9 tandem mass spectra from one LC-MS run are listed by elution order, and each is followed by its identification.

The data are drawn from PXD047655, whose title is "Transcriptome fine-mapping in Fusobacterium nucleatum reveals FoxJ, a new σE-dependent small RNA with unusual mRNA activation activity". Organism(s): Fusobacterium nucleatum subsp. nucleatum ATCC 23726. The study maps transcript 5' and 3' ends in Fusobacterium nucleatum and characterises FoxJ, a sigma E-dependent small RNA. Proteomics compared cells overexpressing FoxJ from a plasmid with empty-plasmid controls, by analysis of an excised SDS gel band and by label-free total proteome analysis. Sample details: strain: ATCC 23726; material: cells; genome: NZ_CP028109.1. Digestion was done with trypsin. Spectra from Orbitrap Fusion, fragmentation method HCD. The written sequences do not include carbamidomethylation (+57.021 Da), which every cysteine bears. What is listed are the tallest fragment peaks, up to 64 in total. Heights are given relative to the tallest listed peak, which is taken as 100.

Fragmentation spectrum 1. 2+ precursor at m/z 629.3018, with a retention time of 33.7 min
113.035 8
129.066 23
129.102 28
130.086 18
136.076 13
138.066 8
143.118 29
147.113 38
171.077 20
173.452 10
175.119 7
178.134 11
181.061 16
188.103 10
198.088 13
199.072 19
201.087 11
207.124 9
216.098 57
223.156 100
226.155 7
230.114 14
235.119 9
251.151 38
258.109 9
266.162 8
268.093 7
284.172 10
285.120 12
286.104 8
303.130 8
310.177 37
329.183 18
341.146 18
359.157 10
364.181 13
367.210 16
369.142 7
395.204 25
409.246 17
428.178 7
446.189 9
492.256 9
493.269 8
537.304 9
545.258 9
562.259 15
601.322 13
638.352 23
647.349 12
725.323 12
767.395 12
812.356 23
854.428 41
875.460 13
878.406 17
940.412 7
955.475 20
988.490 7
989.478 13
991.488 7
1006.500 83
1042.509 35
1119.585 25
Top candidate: TNSTSETQVYK
Estimated probability: 0.99
Error: +0.5 ppm
Protein match: DNA polymerase III PolC-type (polC, D5RFY0)
Measured neutral mass: 1256.589 Da
Order not shown by the fragments: T1-N2
Peak labels:
216.098 b2
854.428 y7
147.113 y1
310.177 y2
1042.509 y9
129.102 y1-H2O
638.352 y5
955.475 y8
199.072 b2-NH3
341.146 internal ETQ-H2O
130.086 y1-NH3
329.183 internal TQV
409.246 y3
136.076 immonium Y
198.088 b2-H2O
767.395 y6
285.120 b3-H2O
188.103 a2
359.157 internal ETQ
446.189 internal SETQ
537.304 y4
303.130 b3
286.104 b3-NH3

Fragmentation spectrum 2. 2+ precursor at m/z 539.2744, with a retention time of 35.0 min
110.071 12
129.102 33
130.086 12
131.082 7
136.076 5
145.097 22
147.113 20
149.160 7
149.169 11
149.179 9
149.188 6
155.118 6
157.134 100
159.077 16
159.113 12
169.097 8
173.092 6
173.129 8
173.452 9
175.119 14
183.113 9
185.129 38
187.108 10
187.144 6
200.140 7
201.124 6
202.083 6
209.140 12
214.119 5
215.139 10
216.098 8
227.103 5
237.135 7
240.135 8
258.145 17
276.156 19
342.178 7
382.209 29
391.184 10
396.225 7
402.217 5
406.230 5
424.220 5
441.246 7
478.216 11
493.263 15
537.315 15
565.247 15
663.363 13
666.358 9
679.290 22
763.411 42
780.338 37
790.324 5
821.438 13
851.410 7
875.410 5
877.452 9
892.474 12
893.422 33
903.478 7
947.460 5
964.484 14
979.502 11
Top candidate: AILTNSSDEK
Estimated probability: 0.99
Error: -0.7 ppm
Protein match: DNA-directed DNA polymerase (dnaE, D5RAV6)
Measured neutral mass: 1076.534 Da
Order not shown by the fragments: A1-I2
Peak labels:
157.134 a2
185.129 b2
780.338 y7
129.102 y1-H2O
893.422 y8
679.290 y6
147.113 y1
276.156 y2
258.145 y2-H2O
565.247 y5
130.086 y1-NH3
478.216 y4
391.184 y3
875.410 y8-H2O
Another precursor seems to contribute: ISNPEAYKR (2+, m/z 539.29): y1 175.119, b2 201.124, y4 537.315, y5 666.358, y6 763.411, y7 877.452, y8 964.484

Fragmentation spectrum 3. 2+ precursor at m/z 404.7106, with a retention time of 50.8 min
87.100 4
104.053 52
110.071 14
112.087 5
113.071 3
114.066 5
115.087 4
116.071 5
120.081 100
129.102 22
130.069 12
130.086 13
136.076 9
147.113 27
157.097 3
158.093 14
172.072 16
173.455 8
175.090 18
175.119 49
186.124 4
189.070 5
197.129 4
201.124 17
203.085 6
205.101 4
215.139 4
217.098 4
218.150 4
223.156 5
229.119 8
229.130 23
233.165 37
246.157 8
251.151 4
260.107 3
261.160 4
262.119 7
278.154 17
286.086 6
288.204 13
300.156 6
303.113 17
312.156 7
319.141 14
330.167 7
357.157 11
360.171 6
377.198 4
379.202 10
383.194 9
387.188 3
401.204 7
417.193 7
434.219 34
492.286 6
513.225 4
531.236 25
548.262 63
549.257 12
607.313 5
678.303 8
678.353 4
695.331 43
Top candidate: IFNGMAR
Estimated probability: 0.99
Error: +0.6 ppm
Protein match: Oxidoreductase, NAD-binding domain protein (wlbA, D5RFG6)
Measured neutral mass: 807.407 Da
Order not shown by the fragments: none
Peak labels:
120.081 immonium F
548.262 y5
104.053 immonium M
175.119 y1
695.331 y6
233.165 a2
434.219 y4
531.236 y5-NH3
229.130 y2-NH3
303.113 internal NGM
172.072 internal NG
319.141 internal FNG
158.093 y1-NH3
246.157 y2
678.303 y6-NH3
417.193 y4-NH3
262.119 internal FN
360.171 y3-NH3
189.070 internal GM
112.087 immonium R-NH3
261.160 b2
377.198 y3
260.107 internal GMA
Another precursor seems to contribute: MADLTMK (2+, m/z 405.20): y1 147.113, b2 203.085, y2 278.154, y3 379.202, y4 492.286, y5 607.313, y6 678.353

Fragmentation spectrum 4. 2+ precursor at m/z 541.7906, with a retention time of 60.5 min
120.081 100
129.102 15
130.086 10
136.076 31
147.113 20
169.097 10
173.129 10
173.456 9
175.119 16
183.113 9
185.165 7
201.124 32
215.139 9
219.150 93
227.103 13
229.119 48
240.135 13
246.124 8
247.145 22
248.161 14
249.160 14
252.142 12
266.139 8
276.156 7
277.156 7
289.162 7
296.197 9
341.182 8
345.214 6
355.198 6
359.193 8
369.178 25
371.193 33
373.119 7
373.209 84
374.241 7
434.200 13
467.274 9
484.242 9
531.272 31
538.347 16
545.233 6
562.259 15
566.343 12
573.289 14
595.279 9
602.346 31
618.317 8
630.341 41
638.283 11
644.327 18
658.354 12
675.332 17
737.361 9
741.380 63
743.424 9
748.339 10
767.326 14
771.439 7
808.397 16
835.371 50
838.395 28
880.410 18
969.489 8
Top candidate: IDLPAAEPEK
Estimated probability: 0.99
Error: +1.0 ppm
Protein match: Elongation factor 4 (lepA, Q8RFD1)
Measured neutral mass: 1081.567 Da
Order not shown by the fragments: A6-E7
Peak labels:
373.209 y3
741.380 y7
229.119 b2
371.193 y7²⁺
201.124 a2
369.178 internal PAAE
147.113 y1
644.327 y6
129.102 y1-H2O
573.289 y5
240.135 internal PAA
130.086 y1-NH3
484.242 y4-H2O
969.489 y9
276.156 y2
355.198 y3-H2O

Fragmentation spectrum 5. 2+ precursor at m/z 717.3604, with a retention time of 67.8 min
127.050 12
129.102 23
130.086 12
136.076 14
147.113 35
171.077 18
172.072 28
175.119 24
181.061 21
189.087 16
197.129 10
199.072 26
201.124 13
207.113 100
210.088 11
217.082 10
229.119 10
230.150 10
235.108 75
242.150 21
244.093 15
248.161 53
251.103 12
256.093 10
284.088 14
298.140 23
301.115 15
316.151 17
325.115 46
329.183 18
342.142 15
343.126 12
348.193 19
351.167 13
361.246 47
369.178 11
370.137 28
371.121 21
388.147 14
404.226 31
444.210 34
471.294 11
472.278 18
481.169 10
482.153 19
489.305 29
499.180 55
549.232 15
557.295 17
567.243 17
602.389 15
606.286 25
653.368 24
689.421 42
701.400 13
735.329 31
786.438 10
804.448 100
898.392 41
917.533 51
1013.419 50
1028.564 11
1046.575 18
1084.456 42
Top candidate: ESGNEIDSLQITK
Estimated probability: 0.99
Error: +1.2 ppm
Protein match: Lipoprotein (HMPREF0397_0201, D5RAG6)
Measured neutral mass: 1432.706 Da
Order not shown by the fragments: E1-S2, G3-N4
Peak labels:
804.448 y7
499.180 b5-H2O
248.161 y2
917.533 y8
361.246 y3
689.421 y6
147.113 y1
444.210 internal DSLQ
489.305 y4
370.137 b4-H2O
199.072 b2-H2O
129.102 y1-H2O
298.140 internal IDS-H2O
371.121 b4-NH3
472.278 y4-NH3
1046.575 y9
329.183 internal SLQ
316.151 internal IDS
189.087 a2
301.115 internal GNE
602.389 y5
388.147 b4
130.086 y1-NH3
471.294 y4-H2O
1028.564 y9-H2O
256.093 b3-H2O
786.438 y7-H2O
217.082 b2
230.150 y2-H2O

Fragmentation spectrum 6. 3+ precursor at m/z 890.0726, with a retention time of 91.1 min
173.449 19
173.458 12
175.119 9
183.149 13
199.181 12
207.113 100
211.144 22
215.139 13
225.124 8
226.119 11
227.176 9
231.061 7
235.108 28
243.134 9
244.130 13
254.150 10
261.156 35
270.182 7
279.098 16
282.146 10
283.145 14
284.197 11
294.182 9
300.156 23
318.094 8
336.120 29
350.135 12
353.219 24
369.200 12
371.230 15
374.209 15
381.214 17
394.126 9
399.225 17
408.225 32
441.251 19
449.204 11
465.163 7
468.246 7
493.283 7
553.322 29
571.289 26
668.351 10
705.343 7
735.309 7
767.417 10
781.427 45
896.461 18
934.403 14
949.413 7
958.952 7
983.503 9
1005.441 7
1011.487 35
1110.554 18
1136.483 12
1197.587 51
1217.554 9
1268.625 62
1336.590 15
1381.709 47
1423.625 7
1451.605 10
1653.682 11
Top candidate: AYDDSSLAQYRNEGDAMPLYFNK
Estimated probability: 0.90
Error: +1.8 ppm
Protein match: Peptidase S8/S53 domain-containing protein (HMPREF0397_0469, D5RB84)
Measured neutral mass: 2667.196 Da
Order not shown by the fragments: A1-Y2, S5-L7, A8-D15, A16-M17, P18-L19, N22-K23
Peak labels:
207.113 a2
781.427 y6
261.156 y2
408.225 y3
235.108 b2
571.289 y4
374.209 internal PLY
244.130 y2-NH3
350.135 b3
394.126 internal YDD
1217.554 y21²⁺
983.503 y8
318.094 internal DDS
958.952 y16²⁺
465.163 b4

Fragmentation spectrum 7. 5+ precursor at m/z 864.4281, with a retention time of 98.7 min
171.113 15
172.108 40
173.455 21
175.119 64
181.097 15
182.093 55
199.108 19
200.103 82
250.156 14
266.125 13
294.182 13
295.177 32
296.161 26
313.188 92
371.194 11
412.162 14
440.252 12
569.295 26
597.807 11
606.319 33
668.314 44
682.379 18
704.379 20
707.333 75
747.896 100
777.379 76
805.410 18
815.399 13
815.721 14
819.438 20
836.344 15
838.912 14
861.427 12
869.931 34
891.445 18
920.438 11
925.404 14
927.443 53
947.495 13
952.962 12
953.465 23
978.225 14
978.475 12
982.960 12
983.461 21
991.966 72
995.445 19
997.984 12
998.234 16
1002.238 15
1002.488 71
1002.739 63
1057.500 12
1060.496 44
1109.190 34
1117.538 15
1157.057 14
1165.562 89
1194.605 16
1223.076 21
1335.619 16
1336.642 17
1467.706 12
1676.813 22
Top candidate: QAIPTIQEIHQSDADLLDPLHEDEDSPVPGLTHRYPDR
Estimated probability: 0.90
Error: +2.4 ppm
Protein match: L-lysine 2,3-aminomutase (kamA, Q8RHX4)
Measured neutral mass: 4317.104 Da
Order not shown by the fragments: Q1-A2, P4-L17, P19-L20, P27-V28, P29-D37
Peak labels:
747.896 y13²⁺
313.188 b3
1165.562 y20²⁺
200.103 b2
777.379 y20³⁺
707.333 y18³⁺
991.966 y17²⁺
175.119 y1
182.093 b2-H2O
927.443 y16²⁺
1060.496 y18²⁺
172.108 a2
869.931 y15²⁺
606.319 y10²⁺
295.177 b3-H2O
569.295 internal PTIQE
296.161 b3-NH3
983.461 y17-NH3²⁺
1223.076 y21²⁺
704.379 y12²⁺
199.108 internal PT
682.379 internal PTIQEI
805.410 y14²⁺
1194.605 y10-NH3
181.097 internal PT-H2O
171.113 internal GL
815.721 y21³⁺
1157.057 y20-NH3²⁺
266.125 internal HQ
294.182 internal PVP
815.399 b15-H2O²⁺
440.252 internal PTIQ
982.960 y17-H2O²⁺
371.194 internal IQE
597.807 y10-NH3²⁺

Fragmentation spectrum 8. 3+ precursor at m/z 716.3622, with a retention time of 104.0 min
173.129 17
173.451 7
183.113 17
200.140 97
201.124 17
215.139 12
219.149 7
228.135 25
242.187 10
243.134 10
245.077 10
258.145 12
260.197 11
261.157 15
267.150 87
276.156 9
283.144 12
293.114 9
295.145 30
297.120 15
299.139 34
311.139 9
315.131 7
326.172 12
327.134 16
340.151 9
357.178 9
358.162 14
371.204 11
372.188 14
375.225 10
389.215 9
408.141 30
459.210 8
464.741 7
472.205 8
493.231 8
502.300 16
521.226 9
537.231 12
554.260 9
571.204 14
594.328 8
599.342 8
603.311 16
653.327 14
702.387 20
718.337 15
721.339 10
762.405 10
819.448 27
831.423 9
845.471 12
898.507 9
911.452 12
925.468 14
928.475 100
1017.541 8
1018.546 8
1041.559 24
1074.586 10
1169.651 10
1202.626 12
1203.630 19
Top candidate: FFYYEDLKIPLDNNVEK
Estimated probability: 0.99
Error: +1.2 ppm
Protein match: Glycine--tRNA ligase beta subunit (glyS, Q8RH44)
Measured neutral mass: 2146.065 Da
Order not shown by the fragments: Y3-L7, E16-K17
Peak labels:
928.475 y8
267.150 a2
295.145 b2
408.141 internal YED
1041.559 y9
603.311 y5
718.337 y6
653.327 internal PLDNNV
571.204 internal YYED
358.162 internal EDL
911.452 y8-NH3
258.145 y2-H2O
326.172 internal PLD
1169.651 y10
375.225 y3
340.151 internal EDL-H2O
554.260 internal PLDNN
521.226 internal YEDL
831.423 y7
276.156 y2
464.741 y8²⁺
Another precursor seems to contribute: NIEDIETLLQNK (2+, m/z 715.38): b2 228.135, y2 261.157, b3 357.178, y3 389.215, b4 472.205, y4 502.300, y7 845.471, y10 1202.626

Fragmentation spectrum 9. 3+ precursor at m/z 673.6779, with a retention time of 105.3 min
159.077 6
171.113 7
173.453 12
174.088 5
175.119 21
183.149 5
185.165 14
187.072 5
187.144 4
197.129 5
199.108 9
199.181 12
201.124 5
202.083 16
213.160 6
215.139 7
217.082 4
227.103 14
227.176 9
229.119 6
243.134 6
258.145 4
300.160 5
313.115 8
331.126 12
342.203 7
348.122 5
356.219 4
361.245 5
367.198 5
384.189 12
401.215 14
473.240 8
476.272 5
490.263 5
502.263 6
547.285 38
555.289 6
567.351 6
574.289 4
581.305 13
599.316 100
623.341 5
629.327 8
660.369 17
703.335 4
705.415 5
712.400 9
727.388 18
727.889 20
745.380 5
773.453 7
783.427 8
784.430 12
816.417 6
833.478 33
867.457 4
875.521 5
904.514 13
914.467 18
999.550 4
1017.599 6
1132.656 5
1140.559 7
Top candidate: ILELM[Oxidation]EAVDNYIPTPER
Estimated probability: 0.99
Error: +4.4 ppm
Protein match: Elongation factor Tu (tuf, Q8R603)
Measured neutral mass: 2018.012 Da
Order not shown by the fragments: L4-E6, V8-Y11, P15-E16
Peak labels:
599.316 y5
175.119 y1
401.215 y3
581.305 y5-H2O
384.189 y3-NH3
199.181 a2
227.176 b2
712.400 y6
816.417 b7
502.263 y4
300.160 y5²⁺
348.122 internal M[Oxidation]EA
745.380 b6
356.219 b3
Another precursor seems to contribute: NSELAPLFDTLK (2+, m/z 674.36): b2 202.083, b3 331.126, y3 361.245, y4 476.272, y5 623.341, y7 833.478, y8 904.514, y9 1017.599